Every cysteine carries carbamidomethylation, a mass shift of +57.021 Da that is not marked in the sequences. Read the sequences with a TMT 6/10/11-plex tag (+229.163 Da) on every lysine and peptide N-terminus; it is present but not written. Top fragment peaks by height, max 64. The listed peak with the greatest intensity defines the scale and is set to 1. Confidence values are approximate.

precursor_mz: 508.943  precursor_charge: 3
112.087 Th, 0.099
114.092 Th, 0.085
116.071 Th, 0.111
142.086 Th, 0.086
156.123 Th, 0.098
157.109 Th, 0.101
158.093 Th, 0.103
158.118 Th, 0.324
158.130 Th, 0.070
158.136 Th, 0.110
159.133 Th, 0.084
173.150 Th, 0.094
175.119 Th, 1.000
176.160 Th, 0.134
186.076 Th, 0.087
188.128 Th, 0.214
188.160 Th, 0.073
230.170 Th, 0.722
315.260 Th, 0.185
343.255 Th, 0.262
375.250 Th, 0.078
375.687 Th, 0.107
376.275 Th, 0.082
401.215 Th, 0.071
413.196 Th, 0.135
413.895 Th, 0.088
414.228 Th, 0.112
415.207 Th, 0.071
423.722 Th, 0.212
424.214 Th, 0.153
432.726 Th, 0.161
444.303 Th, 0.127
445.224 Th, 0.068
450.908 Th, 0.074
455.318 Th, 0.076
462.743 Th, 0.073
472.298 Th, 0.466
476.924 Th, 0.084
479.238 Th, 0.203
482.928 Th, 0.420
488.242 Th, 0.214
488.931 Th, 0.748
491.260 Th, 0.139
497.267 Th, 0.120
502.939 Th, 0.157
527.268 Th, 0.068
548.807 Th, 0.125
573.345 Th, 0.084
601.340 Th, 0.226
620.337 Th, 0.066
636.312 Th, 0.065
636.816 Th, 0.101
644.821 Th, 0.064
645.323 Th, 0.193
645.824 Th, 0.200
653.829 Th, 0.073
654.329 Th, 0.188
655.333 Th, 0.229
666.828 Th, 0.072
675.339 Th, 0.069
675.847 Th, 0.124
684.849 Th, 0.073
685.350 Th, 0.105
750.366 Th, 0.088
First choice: unassigned
Neutral mass: 1523.807 Da

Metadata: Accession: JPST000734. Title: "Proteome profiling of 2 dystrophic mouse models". Sample organism: Mus musculus. Sample conditions: strain: C57BL/6 background; material: tibialis anterior muscle; health: mixed: healthy and Duchenne muscular dystrophy models; time: 16 weeks of age; multiplexed genotypes: wild type, mdx, mdx52 (3 mice each); fraction: IEF fraction 67. Proteins were subjected to digestion with trypsin. Precursors were fragmented using HCD; instrument: Q Exactive.